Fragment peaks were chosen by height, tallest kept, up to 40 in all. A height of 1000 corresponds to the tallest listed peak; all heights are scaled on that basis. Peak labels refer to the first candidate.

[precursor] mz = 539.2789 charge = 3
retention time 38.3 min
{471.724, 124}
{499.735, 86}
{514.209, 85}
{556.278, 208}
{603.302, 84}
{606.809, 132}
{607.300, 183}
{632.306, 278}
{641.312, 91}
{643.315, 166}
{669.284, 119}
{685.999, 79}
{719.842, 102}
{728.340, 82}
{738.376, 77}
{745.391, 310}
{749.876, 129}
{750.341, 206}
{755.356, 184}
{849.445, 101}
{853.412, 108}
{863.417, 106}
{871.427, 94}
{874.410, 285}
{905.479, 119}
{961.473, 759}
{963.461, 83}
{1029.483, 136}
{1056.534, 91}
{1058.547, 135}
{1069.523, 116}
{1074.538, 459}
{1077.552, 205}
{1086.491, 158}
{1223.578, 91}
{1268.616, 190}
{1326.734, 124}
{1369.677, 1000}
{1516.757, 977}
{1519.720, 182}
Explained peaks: 1369.677 [y(12)] | 1516.757 [y(13)] | 961.473 [y(8)] | 1074.538 [y(9)] | 745.391 [y(6)] | 632.306 [y(5)] | 1268.616 [y(11)] | 749.876 [y(13)-H2O++] | 853.412 [b(8)-H2O] | 871.427 [b(8)] | 1056.534 [y(9)-H2O]
Hits:
1. VFTGHLSEINSHFK (confidence 0.99)
Mods: none
Precursor mass error: -0.4 ppm
Cleavages seen: 7 of 13
Neutral mass: 1614.815 Da

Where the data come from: Digest: trypsin. Measured on timsTOF Pro.